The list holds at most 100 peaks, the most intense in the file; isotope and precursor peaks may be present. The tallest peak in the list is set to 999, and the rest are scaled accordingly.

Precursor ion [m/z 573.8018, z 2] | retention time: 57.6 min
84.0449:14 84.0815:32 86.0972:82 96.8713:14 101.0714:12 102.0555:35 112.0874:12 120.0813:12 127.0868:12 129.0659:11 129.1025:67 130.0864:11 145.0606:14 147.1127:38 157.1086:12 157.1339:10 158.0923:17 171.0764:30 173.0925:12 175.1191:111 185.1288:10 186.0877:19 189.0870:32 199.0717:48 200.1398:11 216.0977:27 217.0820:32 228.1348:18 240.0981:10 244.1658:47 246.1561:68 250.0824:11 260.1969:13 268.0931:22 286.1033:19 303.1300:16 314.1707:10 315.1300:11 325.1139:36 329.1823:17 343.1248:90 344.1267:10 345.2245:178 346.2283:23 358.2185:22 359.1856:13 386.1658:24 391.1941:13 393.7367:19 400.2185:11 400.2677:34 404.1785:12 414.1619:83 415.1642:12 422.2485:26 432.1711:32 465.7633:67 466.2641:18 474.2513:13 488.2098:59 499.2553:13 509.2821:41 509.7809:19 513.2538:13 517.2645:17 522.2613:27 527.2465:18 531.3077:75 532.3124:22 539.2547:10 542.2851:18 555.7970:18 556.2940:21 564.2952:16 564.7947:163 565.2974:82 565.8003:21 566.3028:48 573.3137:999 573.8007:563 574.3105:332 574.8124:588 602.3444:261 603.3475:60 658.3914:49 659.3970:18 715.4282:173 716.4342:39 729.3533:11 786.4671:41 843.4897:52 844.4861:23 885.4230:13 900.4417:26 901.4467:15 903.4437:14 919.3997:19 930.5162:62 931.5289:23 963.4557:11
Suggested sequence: ESSGAIAMRPK [99%]
Precursor mass error: +2.4 ppm
Matched intensity: 47%
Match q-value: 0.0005
Observed mass: 1145.589 Da
Termini: one end was not made by the enzyme
Explained peaks: 84.0449 imm. E-H2O | 84.0815 imm. K-NH3 | 86.0972 imm. L/I | 101.0714 internal GA-CO | 102.0555 a1 | 112.0874 imm. R-NH3 | 129.0659 internal GA | 129.1025 y1-H2O | 130.0864 y1-NH3 | 145.0606 internal SG | 147.1127 y1 | 157.1339 internal AI-CO | 185.1288 internal AI | 189.0870 a2 | 199.0717 b2-H2O | 216.0977 internal SGA | 217.0820 b2 | 244.1658 y2 | 286.1033 b3-H2O | 303.1300 internal SSGA | 329.1823 internal SGAI | 343.1248 b4-H2O | 344.1267 b4-H2O 13C | 358.2185 y6^2 | 359.1856 internal AMR | 393.7367 y7^2 | 400.2677 y3 | 404.1785 a5 | 414.1619 b5-H2O | 415.1642 b5-H2O 13C | 422.2485 y8^2 | 432.1711 b5 | 465.7633 y9^2 | 466.2641 y9^2 13C | 509.2821 y10^2 | 509.7809 y10^2 13C | 527.2465 b6-H2O | 531.3077 y4 | 532.3124 y4 13C | 564.7947 parent-H2O^2 | 565.2974 parent-H2O^2 13C | 565.8003 parent-H2O^2 13C2 | 573.8007 parent^2 | 602.3444 y5 | 603.3475 y5 13C | 715.4282 y6 | 716.4342 y6 13C | 786.4671 y7 | 843.4897 y8 | 844.4861 y8 13C | 885.4230 b9-H2O | 903.4437 b9 | 930.5162 y9

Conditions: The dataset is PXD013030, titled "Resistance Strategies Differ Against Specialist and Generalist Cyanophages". Sample conditions: organism: Synechococcus; treatment: cyanophage infection. The proteins were cleaved with trypsin. The fragmentation method was HCD, and the measurements were made on Q Exactive.